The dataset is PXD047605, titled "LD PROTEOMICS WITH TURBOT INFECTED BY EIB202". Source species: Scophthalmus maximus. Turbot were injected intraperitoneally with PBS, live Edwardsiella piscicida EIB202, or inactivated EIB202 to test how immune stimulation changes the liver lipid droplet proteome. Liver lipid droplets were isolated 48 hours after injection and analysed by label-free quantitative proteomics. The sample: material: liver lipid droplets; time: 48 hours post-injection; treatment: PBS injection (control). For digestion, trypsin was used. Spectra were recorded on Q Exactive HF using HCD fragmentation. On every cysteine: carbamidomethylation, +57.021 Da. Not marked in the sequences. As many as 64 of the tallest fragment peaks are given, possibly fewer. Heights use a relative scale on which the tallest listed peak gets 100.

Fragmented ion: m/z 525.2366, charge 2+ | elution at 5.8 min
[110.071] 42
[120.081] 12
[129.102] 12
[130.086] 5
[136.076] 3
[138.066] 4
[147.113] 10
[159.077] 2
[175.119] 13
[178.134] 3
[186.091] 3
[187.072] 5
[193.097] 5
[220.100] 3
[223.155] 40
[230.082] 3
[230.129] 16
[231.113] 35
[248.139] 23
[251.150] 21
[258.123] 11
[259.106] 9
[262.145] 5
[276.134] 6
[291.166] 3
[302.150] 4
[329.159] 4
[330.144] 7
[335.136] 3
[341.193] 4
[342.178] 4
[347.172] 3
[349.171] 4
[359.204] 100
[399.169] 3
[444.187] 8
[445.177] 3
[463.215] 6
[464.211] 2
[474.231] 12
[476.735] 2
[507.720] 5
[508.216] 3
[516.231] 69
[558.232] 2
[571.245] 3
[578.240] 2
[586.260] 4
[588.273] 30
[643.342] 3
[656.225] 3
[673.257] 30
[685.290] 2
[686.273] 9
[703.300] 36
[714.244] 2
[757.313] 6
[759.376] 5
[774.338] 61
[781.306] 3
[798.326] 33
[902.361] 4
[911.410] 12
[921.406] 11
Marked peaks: 120.081 is F immonium, 159.077 is internal AD-28, 175.119 is y1, 187.072 is internal AD, 248.139 is a2, 258.123 is b2-18, 259.106 is b2-17, 276.134 is b2, 329.159 is b3-18, 330.144 is b3-17, 341.193 is y3-18, 342.178 is y3-17, 347.172 is b3, 359.204 is y3, 444.187 is b4-18, 474.231 is y4, 516.231 is p-18^2, 558.232 is b5-18, 571.245 is y5-17, 588.273 is y5, 673.257 is b6-18, 685.290 is y6-18, 686.273 is y6-17, 703.300 is y6, 757.313 is y7-17, 774.338 is y7, 921.406 is y8
Proposed peptide: QFADNDPSR, near certain
PTMs: none; Theoretical neutral mass: 1048.4574 Da; Intensity explained: 60%; Bonds covered: 7 of 8; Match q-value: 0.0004; Observed mass: 1048.459 Da; Order not fixed by the main ion series: P7-S8
Apparently also in the isolation window: HIGYDNSDK/2 at m/z 524.74, with 147.113 is y1, 251.150 is b2, 349.171 is y3, 463.215 is y4, 578.240 is y5, 586.260 is b5, 798.326 is y7, 902.361 is b8, 911.410 is y8